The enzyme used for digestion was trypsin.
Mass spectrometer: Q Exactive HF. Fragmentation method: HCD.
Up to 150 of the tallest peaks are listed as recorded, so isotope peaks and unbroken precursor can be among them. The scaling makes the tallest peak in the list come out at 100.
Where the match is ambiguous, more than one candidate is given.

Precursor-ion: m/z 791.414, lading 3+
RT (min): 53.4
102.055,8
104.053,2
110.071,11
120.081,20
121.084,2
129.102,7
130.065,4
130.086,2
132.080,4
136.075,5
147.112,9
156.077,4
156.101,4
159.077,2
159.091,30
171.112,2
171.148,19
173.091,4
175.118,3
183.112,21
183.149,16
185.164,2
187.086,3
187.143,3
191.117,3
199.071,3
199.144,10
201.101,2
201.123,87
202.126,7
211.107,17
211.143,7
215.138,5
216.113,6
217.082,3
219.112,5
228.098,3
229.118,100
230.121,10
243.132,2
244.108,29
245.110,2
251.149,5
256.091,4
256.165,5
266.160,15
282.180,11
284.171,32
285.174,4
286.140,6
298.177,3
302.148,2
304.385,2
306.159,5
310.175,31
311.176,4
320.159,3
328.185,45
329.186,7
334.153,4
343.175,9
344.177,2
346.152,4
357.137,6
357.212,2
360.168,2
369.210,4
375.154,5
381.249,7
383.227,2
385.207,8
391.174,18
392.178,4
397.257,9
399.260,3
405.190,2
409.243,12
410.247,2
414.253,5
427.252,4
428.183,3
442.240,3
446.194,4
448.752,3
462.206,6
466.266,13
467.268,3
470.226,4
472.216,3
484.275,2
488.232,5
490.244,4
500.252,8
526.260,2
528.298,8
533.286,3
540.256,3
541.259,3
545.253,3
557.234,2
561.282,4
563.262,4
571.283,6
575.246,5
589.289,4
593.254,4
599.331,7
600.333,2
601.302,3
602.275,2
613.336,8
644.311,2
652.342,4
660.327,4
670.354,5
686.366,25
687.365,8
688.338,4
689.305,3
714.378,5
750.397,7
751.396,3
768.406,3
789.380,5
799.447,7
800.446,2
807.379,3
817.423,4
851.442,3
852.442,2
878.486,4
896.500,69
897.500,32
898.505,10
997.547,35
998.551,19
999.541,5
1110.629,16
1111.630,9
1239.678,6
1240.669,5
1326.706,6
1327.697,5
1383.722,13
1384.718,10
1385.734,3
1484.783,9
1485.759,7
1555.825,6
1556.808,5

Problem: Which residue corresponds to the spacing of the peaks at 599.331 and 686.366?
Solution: For a gap of 87.035, the match is serine (S), with residue mass 87.032.

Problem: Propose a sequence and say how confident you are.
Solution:
* EVVVGWFATGSEITPISAMIHK (confidence 99%)

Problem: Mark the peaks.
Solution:
m/z 102.055: a1
m/z 104.053: imm(M)
m/z 110.071: imm(H)
m/z 120.081: imm(F)
m/z 121.084: imm(F) iso1
m/z 129.102: y1-H2O
m/z 130.086: y1-NH3
m/z 147.112: y1
m/z 159.077: internal TG
m/z 159.091: imm(W)
m/z 171.148: internal VV-CO
m/z 173.091: internal AT
m/z 183.149: internal PI-CO
m/z 187.143: internal IT-CO
m/z 191.117: internal FA-CO
m/z 199.071: internal SE-H2O
m/z 199.144: internal VV
m/z 201.123: a2
m/z 202.126: a2 iso1
m/z 211.107: b2-H2O
m/z 211.143: internal PI
m/z 215.138: internal IT
m/z 216.113: internal GW-CO
m/z 217.082: internal SE
m/z 219.112: internal FA
m/z 229.118: b2
m/z 230.121: b2 iso1
m/z 243.132: internal EI
m/z 244.108: internal GW
m/z 245.110: internal GW iso1
m/z 251.149: internal IH
m/z 256.165: internal VVG
m/z 266.160: y2-H2O
m/z 284.171: y2
m/z 285.174: y2 iso1
m/z 298.177: internal PIS
m/z 302.148: internal FAT-H2O
m/z 306.159: internal WF-CO
m/z 310.175: b3-H2O
m/z 311.176: b3-H2O iso1
m/z 320.159: internal FAT
m/z 328.185: b3
m/z 329.186: b3 iso1
m/z 334.153: internal WF
m/z 343.175: internal VGW
m/z 344.177: internal VGW iso1
m/z 369.210: internal PISA
m/z 391.174: internal GWF
m/z 392.178: internal GWF iso1
m/z 397.257: y3
m/z 399.260: a4
m/z 405.190: internal WFA
m/z 409.243: b4-H2O
m/z 410.247: b4-H2O iso1
m/z 427.252: b4
m/z 448.752: y8^2
m/z 466.266: b5-H2O
m/z 467.268: b5-H2O iso1
m/z 484.275: b5
m/z 490.244: internal VGWF
m/z 500.252: internal PISAM
m/z 528.298: y4
m/z 599.331: y5
m/z 600.333: y5 iso1
m/z 613.336: internal PISAMI
m/z 652.342: b6-H2O
m/z 670.354: b6
m/z 686.366: y6
m/z 687.365: y6 iso1
m/z 799.447: y7
m/z 800.446: y7 iso1
m/z 817.423: b7
m/z 878.486: y8-H2O
m/z 896.500: y8
m/z 897.500: y8 iso1
m/z 898.505: y8 iso2
m/z 997.547: y9
m/z 998.551: y9 iso1
m/z 1110.629: y10
m/z 1111.630: y10 iso1
m/z 1239.678: y11
m/z 1326.706: y12
m/z 1383.722: y13
m/z 1384.718: y13 iso1
m/z 1385.734: y13 iso2
m/z 1484.783: y14